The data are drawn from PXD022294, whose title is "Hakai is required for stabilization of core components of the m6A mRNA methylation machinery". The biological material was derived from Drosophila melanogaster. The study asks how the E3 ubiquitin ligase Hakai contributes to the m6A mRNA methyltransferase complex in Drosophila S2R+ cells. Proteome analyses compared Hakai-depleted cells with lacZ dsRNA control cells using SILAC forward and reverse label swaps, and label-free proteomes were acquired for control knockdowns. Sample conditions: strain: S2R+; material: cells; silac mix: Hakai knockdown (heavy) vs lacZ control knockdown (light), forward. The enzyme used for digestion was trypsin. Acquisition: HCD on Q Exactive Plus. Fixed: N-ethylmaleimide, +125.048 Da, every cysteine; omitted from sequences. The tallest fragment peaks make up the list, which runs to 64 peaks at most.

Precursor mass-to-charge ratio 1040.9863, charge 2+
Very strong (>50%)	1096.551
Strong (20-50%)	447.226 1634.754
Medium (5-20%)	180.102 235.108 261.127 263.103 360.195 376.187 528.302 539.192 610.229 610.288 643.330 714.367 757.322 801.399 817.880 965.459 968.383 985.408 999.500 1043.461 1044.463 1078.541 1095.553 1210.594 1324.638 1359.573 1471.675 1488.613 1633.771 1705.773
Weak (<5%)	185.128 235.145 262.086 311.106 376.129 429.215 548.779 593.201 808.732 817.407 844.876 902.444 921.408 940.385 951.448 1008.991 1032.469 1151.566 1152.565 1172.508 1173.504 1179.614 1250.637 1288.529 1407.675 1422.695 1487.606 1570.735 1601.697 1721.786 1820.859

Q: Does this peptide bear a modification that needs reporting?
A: Yes, the peptide bears oxidation on M6 and a heavy SILAC label on R15.

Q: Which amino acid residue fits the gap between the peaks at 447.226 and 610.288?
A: Gap of 163.062 observed, consistent with residue mass 163.063 for tyrosine (Y).

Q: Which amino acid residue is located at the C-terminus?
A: Leucine or isoleucine, i.e. L/I.

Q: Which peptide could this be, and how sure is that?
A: DFIAYM[Oxidation]NNPPTSADR[Label:13C(6)15N(4)]TEL
Confidence: 99%

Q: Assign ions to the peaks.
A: 528.302 -> y(4), 643.330 -> y(5), 714.367 -> y(6), 801.399 -> y(7), 902.444 -> y(8), 999.500 -> y(9), 1096.551 -> y(10), 548.779 -> y(10)++, 1210.594 -> y(11), 1324.638 -> y(12), 1471.675 -> y(13), 817.880 -> y(14)++, 1705.773 -> y(15), 263.103 -> b(2), 376.187 -> b(3), 447.226 -> b(4), 610.288 -> b(5), 757.322 -> b(6), 985.408 -> b(8), 1078.541 -> y(10)-H2O, 1407.675 -> y(13)-CH4SO, 1570.735 -> y(14)-CH4SO, 844.876 -> y(15)-NH3++, 429.215 -> b(4)-H2O, 921.408 -> b(8)-CH4SO, 968.383 -> b(8)-NH3, 235.108 -> a(2), 1032.469 -> p-NH3++, 185.128 -> int. IA, 262.086 -> int. M[Oxidation]N, 311.106 -> int. YM[Oxidation], 376.129 -> int. M[Oxidation]NN, 539.192 -> int. YM[Oxidation]NN